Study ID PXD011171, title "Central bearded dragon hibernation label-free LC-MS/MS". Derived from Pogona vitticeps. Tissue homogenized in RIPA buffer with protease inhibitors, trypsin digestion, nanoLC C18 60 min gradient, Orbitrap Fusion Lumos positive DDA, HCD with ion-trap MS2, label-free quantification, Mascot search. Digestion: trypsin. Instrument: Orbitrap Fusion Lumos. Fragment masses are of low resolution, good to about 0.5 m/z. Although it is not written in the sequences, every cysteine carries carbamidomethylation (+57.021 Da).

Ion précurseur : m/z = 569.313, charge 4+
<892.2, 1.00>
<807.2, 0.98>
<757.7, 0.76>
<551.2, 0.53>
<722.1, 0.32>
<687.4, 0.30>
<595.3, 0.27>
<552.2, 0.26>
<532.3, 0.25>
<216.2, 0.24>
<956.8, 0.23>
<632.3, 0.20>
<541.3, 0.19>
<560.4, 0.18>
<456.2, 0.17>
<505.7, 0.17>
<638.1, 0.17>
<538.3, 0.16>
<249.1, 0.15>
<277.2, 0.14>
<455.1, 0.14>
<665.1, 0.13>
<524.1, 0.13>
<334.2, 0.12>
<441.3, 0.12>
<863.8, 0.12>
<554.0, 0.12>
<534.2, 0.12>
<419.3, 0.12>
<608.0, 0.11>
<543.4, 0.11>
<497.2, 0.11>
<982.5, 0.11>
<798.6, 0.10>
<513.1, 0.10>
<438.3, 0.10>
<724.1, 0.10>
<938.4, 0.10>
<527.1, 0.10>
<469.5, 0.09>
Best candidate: SQFEGIVADLIKRTIAPCQK (confident)
Mods: only the fixed ones
Bonds covered: 10 of 19
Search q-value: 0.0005
From protein: Stress-70 protein, mitochondrial (HSPA9, A0A6J0TP95)
Protein's organism: Pogona vitticeps
Order not shown by the fragments: S1-Q2, D9-L10, K12-A16, P17-K20
Fragment matches:
<892.2, 1.00> y16^2
<807.2, 0.98> y14^2
<757.7, 0.76> y13^2
<551.2, 0.53> y9^2
<722.1, 0.32> y12^2
<687.4, 0.30> y18^3
<595.3, 0.27> y16^3
<552.2, 0.26> ?
<532.3, 0.25> y4
<216.2, 0.24> b2
<956.8, 0.23> y17^2
<632.3, 0.20> ?
<541.3, 0.19> ?
<560.4, 0.18> ?
<456.2, 0.17> ?
<505.7, 0.17> ?
<638.1, 0.17> ?
<538.3, 0.16> ?
<249.1, 0.15> ?
<277.2, 0.14> ?
<455.1, 0.14> ?
<665.1, 0.13> ?
<524.1, 0.13> ?
<334.2, 0.12> ?
<441.3, 0.12> ?
<863.8, 0.12> y15^2
<554.0, 0.12> ?
<534.2, 0.12> ?
<419.3, 0.12> ?
<608.0, 0.11> y10^2
<543.4, 0.11> ?
<497.2, 0.11> ?
<982.5, 0.11> ?
<798.6, 0.10> ?
<513.1, 0.10> ?
<438.3, 0.10> ?
<724.1, 0.10> ?
<938.4, 0.10> ?
<527.1, 0.10> ?
<469.5, 0.09> ?